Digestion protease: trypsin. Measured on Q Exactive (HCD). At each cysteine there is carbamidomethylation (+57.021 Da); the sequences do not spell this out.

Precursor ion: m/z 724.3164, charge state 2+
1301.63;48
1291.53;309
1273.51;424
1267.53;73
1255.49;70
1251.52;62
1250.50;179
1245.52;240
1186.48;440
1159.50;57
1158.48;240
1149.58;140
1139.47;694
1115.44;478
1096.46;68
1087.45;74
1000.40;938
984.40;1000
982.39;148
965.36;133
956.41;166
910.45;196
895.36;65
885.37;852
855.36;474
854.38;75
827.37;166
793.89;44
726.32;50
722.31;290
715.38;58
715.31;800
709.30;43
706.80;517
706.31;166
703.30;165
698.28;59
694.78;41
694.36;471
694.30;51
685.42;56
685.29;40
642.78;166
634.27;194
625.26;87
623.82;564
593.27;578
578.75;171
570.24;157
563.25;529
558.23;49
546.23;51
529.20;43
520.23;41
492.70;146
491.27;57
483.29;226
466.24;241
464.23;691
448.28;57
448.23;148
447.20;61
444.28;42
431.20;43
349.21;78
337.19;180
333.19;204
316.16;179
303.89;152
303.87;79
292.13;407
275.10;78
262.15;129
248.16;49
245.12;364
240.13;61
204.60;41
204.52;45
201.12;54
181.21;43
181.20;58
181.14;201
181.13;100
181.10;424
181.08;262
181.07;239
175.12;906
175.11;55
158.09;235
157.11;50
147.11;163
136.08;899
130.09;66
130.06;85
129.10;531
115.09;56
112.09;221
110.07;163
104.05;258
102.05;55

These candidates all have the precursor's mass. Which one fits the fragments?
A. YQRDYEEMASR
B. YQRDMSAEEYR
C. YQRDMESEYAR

YQRDYEEMASR, candidate A.

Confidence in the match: 99%
Marked peaks: {"immonium E": 102.05, "immonium M": 104.05, "immonium R-NH3": 112.09, "immonium Y": 136.08, "y1-H2O": 157.11, "y1-NH3": 158.09, "y1": 175.12, "y2-NH3": 245.12, "y2": 262.15, "b2-NH3": 275.10, "b2": 292.13, "y3-NH3": 316.16, "y3": 333.19, "b3-NH3": 431.20, "y4-NH3": 447.20, "b3": 448.23, "y4": 464.23, "b7 2+": 492.70, "b4-NH3": 546.23, "b8 2+": 558.23, "b4": 563.25, "y9-NH3 2+": 570.24, "y9 2+": 578.75, "y5": 593.27, "y10-NH3 2+": 634.27, "y10 2+": 642.78, "p-H2O 2+": 715.31, "y6": 722.31, "b5": 726.32, "a6": 827.37, "b6": 855.36, "y7": 885.37, "a7": 956.41, "y8-H2O": 982.39, "b7": 984.40, "y8": 1000.40, "a8": 1087.45, "b8": 1115.44, "y9-NH3": 1139.47, "a9": 1158.48, "b9": 1186.48, "a10": 1245.52, "b10-H2O": 1255.49, "y10-NH3": 1267.53, "b10": 1273.51}